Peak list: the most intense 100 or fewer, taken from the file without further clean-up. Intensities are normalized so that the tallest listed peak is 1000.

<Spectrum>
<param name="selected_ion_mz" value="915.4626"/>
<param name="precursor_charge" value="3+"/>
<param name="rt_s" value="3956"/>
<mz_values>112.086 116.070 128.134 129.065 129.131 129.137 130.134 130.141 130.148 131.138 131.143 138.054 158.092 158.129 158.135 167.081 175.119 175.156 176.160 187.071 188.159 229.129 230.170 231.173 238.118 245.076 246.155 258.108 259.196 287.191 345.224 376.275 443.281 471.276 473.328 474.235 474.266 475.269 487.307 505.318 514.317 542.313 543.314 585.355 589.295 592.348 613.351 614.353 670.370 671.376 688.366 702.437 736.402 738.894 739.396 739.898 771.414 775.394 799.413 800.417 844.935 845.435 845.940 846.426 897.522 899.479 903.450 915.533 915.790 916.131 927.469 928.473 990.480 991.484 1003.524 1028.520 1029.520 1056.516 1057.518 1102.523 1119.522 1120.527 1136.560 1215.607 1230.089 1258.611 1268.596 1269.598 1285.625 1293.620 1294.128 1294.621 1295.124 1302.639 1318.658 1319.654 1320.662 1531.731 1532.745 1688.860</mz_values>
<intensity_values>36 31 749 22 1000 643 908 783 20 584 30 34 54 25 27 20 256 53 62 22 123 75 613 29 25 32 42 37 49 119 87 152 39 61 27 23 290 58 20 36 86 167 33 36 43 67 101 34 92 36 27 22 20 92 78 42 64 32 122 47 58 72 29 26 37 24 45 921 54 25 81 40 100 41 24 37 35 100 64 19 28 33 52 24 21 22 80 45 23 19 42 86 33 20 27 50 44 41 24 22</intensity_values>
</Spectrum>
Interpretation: (+229.16)-GPSAAGEQEPDK(+229.16)ESGASVDEVAR
Confidence: near certain
Monoisotopic mass: 2743.3666 Da
Error: -0.2 ppm
Bond coverage: 20 of 22
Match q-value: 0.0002
Organism: Homo sapiens
Precursor neutral mass: 2743.366 Da
Stretches of unproven order: P2-S3, P10-D11
Fragment assignments:
immonium R-NH3	112.09
reporter ion	128.13
int AG	129.07
reporter ion	129.13
reporter ion	129.14
reporter ion	130.13
reporter ion	130.14
reporter ion	130.15
reporter ion	131.14
reporter ion	131.14
y(1)-NH3	158.09
y(1)	175.12
int GE	187.07
y(2)-NH3	229.13
tag ion	230.17
tag ion M+1	231.17
int DE	245.08
y(2)	246.16
int EQ	258.11
a(1)	259.20
b(1)	287.19
y(3)	345.22
a(3)	443.28
b(3)	471.28
y(4)	474.27
y(4) M+1	475.27
int K(+229.16)E	487.31
a(4)	514.32
b(4)	542.31
b(4) M+1	543.31
a(5)	585.36
y(5)	589.30
b(5)	613.35
b(5) M+1	614.35
b(6)	670.37
b(6) M+1	671.38
y(6)	688.37
y(12)^2+	738.89
y(12)^2+ M+1	739.40
y(12)^2+ M+2	739.90
a(7)	771.41
y(7)	775.39
b(7)	799.41
b(7) M+1	800.42
y(14)^2+	844.94
y(14)^2+ M+1	845.44
y(14)^2+ M+2	845.94
y(8)	846.43
a(8)	899.48
y(9)	903.45
b(8)	927.47
b(8) M+1	928.47
y(10)	990.48
y(10) M+1	991.48
a(9)	1028.52
a(9) M+1	1029.52
b(9)	1056.52
b(9) M+1	1057.52
y(11)	1119.52
y(11) M+1	1120.53
b(11)	1268.60
b(11) M+1	1269.60
b(22)^2+	1285.63
y(14)	1688.86

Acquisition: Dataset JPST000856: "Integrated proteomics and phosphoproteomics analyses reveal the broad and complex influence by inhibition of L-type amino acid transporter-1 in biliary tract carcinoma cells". Source organism: Homo sapiens. Sample details: strain: KKU-213; material: biliary tract cancer cells; extract: whole proteome. The proteins underwent trypsin digestion. The experiment used Q Exactive as its mass spectrometer.